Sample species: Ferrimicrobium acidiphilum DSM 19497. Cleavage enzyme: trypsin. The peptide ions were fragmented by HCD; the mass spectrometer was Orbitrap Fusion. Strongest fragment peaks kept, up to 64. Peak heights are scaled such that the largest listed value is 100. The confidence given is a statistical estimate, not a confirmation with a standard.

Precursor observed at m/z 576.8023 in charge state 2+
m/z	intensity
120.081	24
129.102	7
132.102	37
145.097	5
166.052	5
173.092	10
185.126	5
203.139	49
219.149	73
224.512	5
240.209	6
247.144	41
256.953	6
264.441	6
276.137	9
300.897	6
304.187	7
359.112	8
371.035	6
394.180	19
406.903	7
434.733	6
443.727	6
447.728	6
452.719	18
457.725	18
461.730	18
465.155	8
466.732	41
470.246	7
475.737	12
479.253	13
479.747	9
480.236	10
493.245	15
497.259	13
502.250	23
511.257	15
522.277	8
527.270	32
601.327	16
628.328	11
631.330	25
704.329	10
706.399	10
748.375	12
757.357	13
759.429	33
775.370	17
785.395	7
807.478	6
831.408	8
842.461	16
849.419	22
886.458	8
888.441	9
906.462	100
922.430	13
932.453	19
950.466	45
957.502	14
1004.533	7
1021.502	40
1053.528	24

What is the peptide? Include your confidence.
VFM[+15.9949]KPETTAL
Chance of being right: 0.99

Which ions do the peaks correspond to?
120.081 → F immonium
132.102 → y(1)
145.097 → int TA-CO
173.092 → int TA
203.139 → y(2)
219.149 → a(2)
247.144 → b(2)
276.137 → int M[+15.9949]K
304.187 → y(3)
394.180 → b(3)
466.732 → b(8)-H2O(2+)
475.737 → b(8)(2+)
502.250 → b(9)-H2O(2+)
511.257 → b(9)(2+)
522.277 → b(4)
527.270 → y(9)(2+)
631.330 → y(6)
748.375 → b(6)
759.429 → y(7)
831.408 → b(7)-H2O
842.461 → y(8)-CH4SO
849.419 → b(7)
906.462 → y(8)
932.453 → b(8)-H2O
950.466 → b(8)
957.502 → b(9)-CH4SO
1021.502 → b(9)
1053.528 → y(9)

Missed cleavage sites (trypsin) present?
Missed cleavages: none.

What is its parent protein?
Cyclic pyranopterin monophosphate synthase (moaC, A0A0D8FXC7), residues 36 to 45.